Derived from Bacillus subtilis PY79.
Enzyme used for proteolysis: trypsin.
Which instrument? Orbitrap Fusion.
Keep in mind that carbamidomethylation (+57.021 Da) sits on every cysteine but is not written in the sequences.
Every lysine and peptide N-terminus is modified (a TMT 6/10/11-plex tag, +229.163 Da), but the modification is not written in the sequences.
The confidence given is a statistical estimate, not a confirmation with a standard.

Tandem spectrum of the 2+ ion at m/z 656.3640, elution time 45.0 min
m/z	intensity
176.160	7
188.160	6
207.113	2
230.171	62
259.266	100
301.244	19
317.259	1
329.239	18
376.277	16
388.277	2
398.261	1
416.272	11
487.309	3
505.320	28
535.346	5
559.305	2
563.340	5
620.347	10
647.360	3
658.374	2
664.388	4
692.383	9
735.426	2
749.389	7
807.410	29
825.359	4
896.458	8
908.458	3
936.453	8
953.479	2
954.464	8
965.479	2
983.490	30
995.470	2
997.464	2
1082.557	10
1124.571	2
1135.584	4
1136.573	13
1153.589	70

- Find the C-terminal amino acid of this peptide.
  That is lysine (K).

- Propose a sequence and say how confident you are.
  VSFEDEK
Chance of being right: 0.99

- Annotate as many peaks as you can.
  376.277: y1 +K
505.320: y2 +E
620.347: y3 +D
749.389: y4 +E
896.458: y5 +F
983.490: y6 +S
329.239: b1 +V
416.272: b2 +S
563.340: b3 +F
692.383: b4 +E
807.410: b5 +D
936.453: b6 +E
487.309: y2-H2O
965.479: y6-H2O
398.261: b2-H2O
301.244: a1
388.277: a2
535.346: a3
664.388: a4
908.458: a6
647.360: prec-H2O^2
230.171: cleaved tag

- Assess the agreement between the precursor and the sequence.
  The error is +0.8 ppm, given a calculated m/z of 656.3635.